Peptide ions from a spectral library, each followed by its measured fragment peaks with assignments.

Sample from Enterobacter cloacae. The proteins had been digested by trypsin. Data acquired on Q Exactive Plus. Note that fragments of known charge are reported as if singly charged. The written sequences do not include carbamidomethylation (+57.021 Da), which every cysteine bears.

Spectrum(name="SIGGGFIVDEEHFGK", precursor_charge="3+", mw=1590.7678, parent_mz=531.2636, mz=[173.129, 960.447, 120.081, 861.375, 291.146, 136.076, 319.141, 201.124, 1073.534, 633.337, 175.119, 498.342, 404.231, 246.128, 789.429, 129.103, 488.268, 385.258, 470.240, 110.072, 232.112, 351.204, 128.108, 715.414, 249.160, 175.054, 611.429, 432.225, 272.173, 801.478, 147.113, 790.385, 726.475, 204.135, 331.144, 285.138, 617.307, 511.181, 185.165, 800.413, 746.349, 239.114, 228.135, 751.391, 177.102, 828.497, 757.314, 466.250, 235.108, 274.122, 725.476, 207.113, 610.248, 942.445, 781.389, 658.255, 127.087, 183.113, 1391.683, 200.139, 255.147, 233.165, 187.073, 601.353, 644.382, 799.413, 583.328, 627.309, 172.072, 199.181, 359.210, 698.311, 157.134, 130.086, 387.207, 714.440, 747.363, 147.059, 889.443, 203.121, 600.390, 159.077, 418.208, 185.129, 187.145, 159.092, 1073.543, 373.190, 155.118, 141.066, 187.108, 319.175, 503.302, 171.114, 735.371, 128.071, 240.136, 199.145, 171.149, 607.292], intensity=[100, 42, 41, 30, 30, 23, 18, 14, 14, 14, 12, 10, 10, 9, 9, 8, 8, 8, 8, 8, 8, 7, 7, 7, 7, 6, 6, 6, 5, 5, 5, 5, 5, 5, 5, 5, 5, 4, 4, 4, 4, 4, 4, 4, 4, 4, 4, 4, 4, 4, 4, 4, 4, 3, 3, 3, 3, 3, 3, 3, 3, 3, 3, 3, 3, 3, 3, 3, 3, 3, 3, 3, 3, 3, 3, 3, 3, 2, 2, 2, 2, 2, 2, 2, 2, 2, 2, 2, 2, 2, 2, 2, 2, 2, 2, 2, 2, 2, 2, 2], assignment=["a2", "y8", "immonium F", "y7", "", "", "GGGF internal", "b2", "y9", "", "", "", "", "", "", "y1-H2O", "y4", "", "", "immonium H", "", "y3", "", "", "", "", "", "", "", "", "y1", "", "", "y2", "", "HF internal", "y5", "DEEH internal", "", "", "y6", "", "IGG internal", "", "", "", "", "", "", "", "", "", "", "", "", "", "", "b2-H2O", "", "", "", "", "", "", "", "", "", "", "GGG internal", "", "", "", "", "y1-NH3", "", "", "", "", "", "", "", "", "", "", "", "", "", "", "", "", "y2-NH3", "", "", "IG internal", "", "", "b3-H2O", "", "", ""])
Confidence: 99%